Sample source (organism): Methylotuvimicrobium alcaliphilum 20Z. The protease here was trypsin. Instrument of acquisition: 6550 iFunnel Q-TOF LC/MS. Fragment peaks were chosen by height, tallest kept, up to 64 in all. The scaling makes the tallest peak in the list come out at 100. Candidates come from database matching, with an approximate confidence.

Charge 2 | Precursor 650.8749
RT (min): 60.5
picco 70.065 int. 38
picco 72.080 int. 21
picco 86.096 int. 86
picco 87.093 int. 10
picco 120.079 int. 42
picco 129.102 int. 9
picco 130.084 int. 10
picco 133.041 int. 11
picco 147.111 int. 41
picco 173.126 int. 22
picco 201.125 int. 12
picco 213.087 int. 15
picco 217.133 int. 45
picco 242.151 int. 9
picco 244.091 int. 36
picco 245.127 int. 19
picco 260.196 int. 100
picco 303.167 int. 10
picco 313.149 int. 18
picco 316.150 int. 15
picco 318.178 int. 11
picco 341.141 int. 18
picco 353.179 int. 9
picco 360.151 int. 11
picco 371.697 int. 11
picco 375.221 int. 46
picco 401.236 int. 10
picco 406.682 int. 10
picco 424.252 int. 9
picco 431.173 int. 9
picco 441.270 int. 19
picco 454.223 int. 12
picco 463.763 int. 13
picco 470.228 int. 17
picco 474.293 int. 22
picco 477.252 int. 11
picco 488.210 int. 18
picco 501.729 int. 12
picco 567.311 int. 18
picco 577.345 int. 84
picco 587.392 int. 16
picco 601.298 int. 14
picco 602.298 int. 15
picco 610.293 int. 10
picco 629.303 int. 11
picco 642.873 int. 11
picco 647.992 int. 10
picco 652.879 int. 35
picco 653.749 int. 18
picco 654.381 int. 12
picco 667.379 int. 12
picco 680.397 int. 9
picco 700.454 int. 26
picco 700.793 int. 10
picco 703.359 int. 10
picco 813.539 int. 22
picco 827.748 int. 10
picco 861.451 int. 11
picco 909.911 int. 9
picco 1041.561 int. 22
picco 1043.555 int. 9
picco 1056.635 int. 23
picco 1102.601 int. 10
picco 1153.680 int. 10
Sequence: FPDQLLLVDLK
Est. probability: 0.99
Mods: none
Monoisotopic mass: 1299.7438 Da
Error: -6.6 ppm
Intensity explained: 65%
Backbone bonds with an ion: 9 of 10
Protein: 3-hexulose-6-phosphate synthase (hps1, G4T0K5)
Protein positions: 54-64
Protein's organism: Methylotuvimicrobium alcaliphilum
Residues whose order the peaks leave open: none
Ion assignments: 260.20 y2 | 86.10 Imm-L/I | 577.35 y10^2+ | 375.22 y3 | 217.13 a2 | 120.08 Imm-F | 147.11 y1 | 70.07 Imm-P | 244.09 int DQ | 700.45 y6 | 1056.64 y9 | 813.54 y7 | 474.29 y4 | 1041.56 b9 | 72.08 Imm-V | 245.13 b2 | 441.27 int LLVD | 567.31 int PDQLL | 341.14 int PDQ | 488.21 b4 | 213.09 int PD | 601.30 b5 | 360.15 b3 | 130.08 y1-17 | 1153.68 y10 | 680.40 int PDQLLL | 129.10 y1-18 | 242.15 int QL